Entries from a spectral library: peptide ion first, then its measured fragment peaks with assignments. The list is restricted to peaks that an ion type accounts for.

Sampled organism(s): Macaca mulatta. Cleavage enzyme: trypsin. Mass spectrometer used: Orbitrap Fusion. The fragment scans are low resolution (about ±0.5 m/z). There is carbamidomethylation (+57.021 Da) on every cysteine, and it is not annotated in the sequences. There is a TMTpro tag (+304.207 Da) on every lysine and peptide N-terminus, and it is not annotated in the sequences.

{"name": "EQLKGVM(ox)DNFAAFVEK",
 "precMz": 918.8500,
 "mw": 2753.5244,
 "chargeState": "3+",
 "Mz": [451.32, 554.32, 580.32, 581.28, 632.31, 679.41, 680.36, 763.41, 820.44, 826.45, 827.47, 893.99, 897.50, 929.49, 951.58, 964.96, 968.56, 969.49, 1038.50, 1088.02, 1115.60, 1229.62, 1230.54, 1263.63],
 "rel": [11, 5, 24, 5, 10, 25, 6, 20, 6, 23, 11, 13, 100, 9, 4, 19, 15, 7, 11, 13, 6, 13, 11, 7],
 "annotation": ["y1", "b4++", "y2", "y2 iso1", "b6++", "y3", "y3 iso1", "b8++", "b9++", "y4", "y4 iso1", "b10++", "y5", "b11++", "y6-NH3", "b12++", "y6", "y6 iso1", "b13++", "b14++", "y7", "y8", "y8 iso1", "b6"]}
Certainty: 99%

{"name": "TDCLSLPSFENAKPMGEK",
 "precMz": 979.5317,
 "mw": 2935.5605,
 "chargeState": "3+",
 "Mz": [451.30, 521.22, 637.35, 649.40, 741.97, 794.34, 863.37, 864.45, 865.43, 866.48, 881.38, 971.90, 994.45, 995.41, 1036.56, 1091.59, 1151.08, 1208.64, 1243.63],
 "rel": [12, 14, 9, 16, 10, 10, 11, 7, 100, 40, 14, 10, 30, 12, 62, 7, 7, 7, 10],
 "annotation": ["y1", "b2", "y3", "y6++", "y8++", "b4", "b5-H2O", "b5-H2O iso1", "y5", "y5 iso1", "b5", "y12++", "b6", "b6 iso1", "b13++", "b7", "b15++", "y16++", "b17++"]}
Certainty: 99%

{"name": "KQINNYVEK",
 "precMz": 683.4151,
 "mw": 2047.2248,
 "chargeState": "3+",
 "Mz": [433.32, 451.33, 489.89, 546.87, 562.40, 580.37, 581.30, 603.90, 677.70, 734.97, 737.47, 799.49, 842.44, 956.55, 1070.52],
 "rel": [13, 42, 26, 32, 12, 64, 13, 48, 100, 70, 10, 38, 19, 12, 13],
 "annotation": ["y1-H2O or b2++", "y1", "b3++", "b4++", "y2-H2O", "y2", "y2 iso1", "b5++", "prec-H2O+++", "b7++", "b1", "b8++", "y4", "y5", "y6"]}
Certainty: 99%